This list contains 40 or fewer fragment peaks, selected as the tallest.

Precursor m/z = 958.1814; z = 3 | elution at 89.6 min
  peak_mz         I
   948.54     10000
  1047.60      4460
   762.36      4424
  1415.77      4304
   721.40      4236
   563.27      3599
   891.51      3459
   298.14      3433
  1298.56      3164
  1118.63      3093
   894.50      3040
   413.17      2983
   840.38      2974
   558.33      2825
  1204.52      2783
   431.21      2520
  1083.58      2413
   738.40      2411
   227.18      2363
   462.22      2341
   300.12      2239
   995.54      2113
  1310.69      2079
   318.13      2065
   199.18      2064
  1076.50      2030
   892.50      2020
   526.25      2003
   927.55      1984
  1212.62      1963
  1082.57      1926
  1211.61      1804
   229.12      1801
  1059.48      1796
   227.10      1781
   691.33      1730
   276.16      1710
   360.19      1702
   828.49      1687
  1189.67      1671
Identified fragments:
558.33  y5+
721.40  y6+ +Y
891.51  y8+ +GI
948.54  y9+ +G
1047.60  y10+ +V
1118.63  y11+ +A
1189.67  y12+ +A
1415.77  y14+ +PE
227.18  b2+ +LL
828.49  b7+
927.55  b8+ +V
199.18  a2+
298.14  PEA internal
360.19  PVY internal
Match: LLEPVYLVEIQC[Carbamidomethyl]PEAAVGGIYGVLNR, probability 90%
Modifications: carbamidomethylation on C12
Elemental formula: C131H210N32O38S
Mass error: +0.7 ppm
Bond coverage: 11 of 25
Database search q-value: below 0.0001

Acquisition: Digestion of the proteins employed trypsin. Fragmentation type: HCD.